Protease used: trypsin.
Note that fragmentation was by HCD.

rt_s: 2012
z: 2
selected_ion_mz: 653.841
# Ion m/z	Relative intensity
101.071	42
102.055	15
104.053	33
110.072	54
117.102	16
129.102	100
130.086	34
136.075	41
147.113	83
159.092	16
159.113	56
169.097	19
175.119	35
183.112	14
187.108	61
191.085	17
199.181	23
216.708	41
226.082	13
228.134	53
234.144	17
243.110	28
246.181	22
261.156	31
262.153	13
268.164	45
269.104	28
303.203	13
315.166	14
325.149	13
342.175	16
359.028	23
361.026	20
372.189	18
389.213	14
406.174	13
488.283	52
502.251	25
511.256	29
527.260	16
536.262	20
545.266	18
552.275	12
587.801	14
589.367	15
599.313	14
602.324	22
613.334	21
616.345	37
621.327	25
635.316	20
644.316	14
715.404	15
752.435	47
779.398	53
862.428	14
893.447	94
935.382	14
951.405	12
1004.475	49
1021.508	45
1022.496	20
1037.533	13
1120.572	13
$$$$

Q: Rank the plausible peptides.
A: VSVQNYQNQVK
Certainty: very strong, 99%

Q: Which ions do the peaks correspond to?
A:
147.113  y1
246.181  y2
488.283  y4
616.345  y5
779.398  y6
893.447  y7
1021.508  y8
511.256  y8^2
1120.572  y9
187.108  b2
129.102  y1-H2O
130.086  y1-NH3
599.313  y5-NH3
1004.475  y8-NH3
552.275  y9-NH3^2
169.097  b2-H2O
268.164  b3-H2O
159.113  a2
228.134  int(VQ)
243.110  int(QN)
315.166  int(SVQ)
342.175  int(VQN)
406.174  int(QNY)
101.071  imm Q
136.075  imm Y